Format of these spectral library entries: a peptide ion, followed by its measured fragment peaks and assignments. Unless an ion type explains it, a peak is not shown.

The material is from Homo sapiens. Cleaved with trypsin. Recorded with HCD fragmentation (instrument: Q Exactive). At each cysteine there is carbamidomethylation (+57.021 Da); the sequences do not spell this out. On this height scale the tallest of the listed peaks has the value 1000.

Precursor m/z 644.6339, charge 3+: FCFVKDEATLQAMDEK
101.071 / 124 <imm(Q)>
120.081 / 1000 <imm(F)>
129.102 / 560 <y1-18>
130.086 / 120 <y1-17>
147.113 / 242 <y1>
245.077 / 98 <internal DE>
258.145 / 278 <y2-18>
276.155 / 336 <y2>
280.111 / 205 <a2>
308.106 / 465 <b2>
391.181 / 199 <y3>
455.174 / 177 <b3>
522.221 / 232 <y4>
593.259 / 588 <y5>
689.827 / 114 <y12^2>
703.307 / 142 <y6-18>
704.290 / 376 <y6-17>
721.317 / 374 <y6>
834.400 / 295 <y7>
935.448 / 165 <y8>
997.440 / 123 <b8>
1080.479 / 144 <b9-18>
1098.490 / 115 <b9>
1250.558 / 113 <y11>
Estimated confidence: very high

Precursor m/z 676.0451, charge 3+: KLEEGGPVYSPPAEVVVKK
129.102 / 319 <y1-18>
130.086 / 54 <y1-17>
136.075 / 714 <imm(Y)>
147.113 / 123 <y1>
157.097 / 95 <internal SP-28>
185.092 / 51 <internal SP>
223.107 / 47 <internal YS-28>
251.102 / 58 <internal YS>
275.208 / 62 <y2>
356.186 / 101 <b7^2>
397.207 / 67 <b8-17^2>
435.276 / 173 <y8^2>
473.344 / 51 <y4>
483.802 / 1000 <y9^2>
494.260 / 62 <internal PPAEV>
496.276 / 101 <internal PAEVV>
527.318 / 50 <y10^2>
572.410 / 45 <y5>
593.328 / 134 <internal PPAEVV>
595.344 / 85 <internal PAEVVV>
614.313 / 354 <b6>
772.490 / 94 <y7>
782.439 / 92 <a8>
792.423 / 54 <b8-18>
810.433 / 860 <b8>
869.543 / 729 <y8>
945.502 / 47 <a9>
966.596 / 697 <y9>
973.496 / 275 <b9>
1032.535 / 48 <a10>
1042.517 / 188 <b10-18>
1053.627 / 253 <y10>
1060.528 / 324 <b10>
1216.690 / 99 <y11>
Estimated confidence: very high

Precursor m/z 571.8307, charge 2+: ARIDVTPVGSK
129.102 / 573 <y1-18>
130.086 / 253 <y1-17>
147.113 / 512 <y1>
201.123 / 110 <internal VT>
211.119 / 210 <b2-17>
216.134 / 124 <y2-18>
228.146 / 92 <b2>
229.118 / 87 <internal ID>
234.145 / 452 <y2>
254.149 / 86 <internal PVG>
273.155 / 118 <y3-18>
291.166 / 846 <y3>
368.211 / 144 <b7-18^2>
377.216 / 119 <b7^2>
456.256 / 382 <b4>
469.277 / 82 <y5-18>
487.287 / 558 <y5>
555.325 / 250 <b5>
562.824 / 331 <p-18^2>
588.334 / 128 <y6>
628.376 / 89 <a6>
638.361 / 335 <b6-18>
656.372 / 1000 <b6>
687.403 / 134 <y7>
802.429 / 119 <y8>
824.497 / 707 <a8>
852.492 / 664 <b8>
881.521 / 109 <a9>
909.514 / 624 <b9>
915.513 / 144 <y9>
968.551 / 208 <a10>
978.536 / 98 <b10-18>
996.546 / 302 <b10>
Estimated confidence: very high

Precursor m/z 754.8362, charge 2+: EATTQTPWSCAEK
129.102 / 49 <y1-18>
147.112 / 57 <y1>
173.092 / 105 <a2>
175.108 / 45 <internal TT-28>
183.076 / 65 <b2-18>
185.092 / 88 <internal TT-18>
201.087 / 116 <b2>
203.102 / 43 <internal TT>
212.103 / 41 <internal TQ-18>
230.113 / 133 <internal TQ>
284.123 / 102 <b3-18>
302.134 / 63 <b3>
313.150 / 41 <internal TTQ-18>
331.161 / 60 <internal TTQ>
347.192 / 43 <y3>
385.170 / 96 <b4-18>
439.196 / 36 <y7^2>
507.222 / 94 <y4>
513.230 / 34 <b5-18>
594.254 / 207 <y5>
614.278 / 57 <b6-18>
731.280 / 59 <internal PWSCAE>
780.331 / 88 <y6>
859.374 / 48 <y7-18>
877.384 / 1000 <y7>
960.421 / 39 <y8-18>
978.432 / 433 <y8>
1088.482 / 50 <y9-18>
1089.465 / 133 <y9-17>
1106.489 / 112 <y9>
1207.539 / 124 <y10>
1308.584 / 56 <y11>
Estimated confidence: very high

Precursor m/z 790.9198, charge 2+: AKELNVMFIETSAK
129.102 / 1000 <y1-18>
147.113 / 162 <y1>
200.139 / 235 <b2>
329.181 / 188 <b3>
357.176 / 113 <internal ELN>
406.229 / 167 <y4>
535.271 / 125 <y5>
648.355 / 142 <y6>
795.423 / 222 <y7>
926.462 / 469 <y8>
1025.530 / 196 <y9>
1139.573 / 347 <y10>
1252.655 / 251 <y11>
1381.703 / 266 <y12>
Estimated confidence: very high

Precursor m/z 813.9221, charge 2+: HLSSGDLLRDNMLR
110.071 / 392 <imm(H)>
175.119 / 593 <y1>
223.155 / 454 <a2>
251.150 / 707 <b2>
288.203 / 74 <y2>
515.794 / 352 <y8^2>
516.257 / 59 <y4-17>
533.285 / 672 <y4>
597.261 / 318 <b6>
648.312 / 102 <y5>
688.849 / 159 <y12^2>
745.391 / 81 <y13^2>
787.392 / 71 <y6-17>
804.916 / 538 <p-18^2>
805.410 / 1000 <p-17^2>
1013.552 / 95 <y8-17>
1030.581 / 327 <y8>
1094.556 / 522 <b10>
1272.632 / 91 <y11-17>
1339.639 / 61 <b12>
1358.682 / 60 <y12-18>
1359.667 / 480 <y12-17>
1376.691 / 92 <y12>
1424.725 / 161 <a13>
1452.723 / 248 <b13>
1472.746 / 121 <y13-17>
Estimated confidence: very high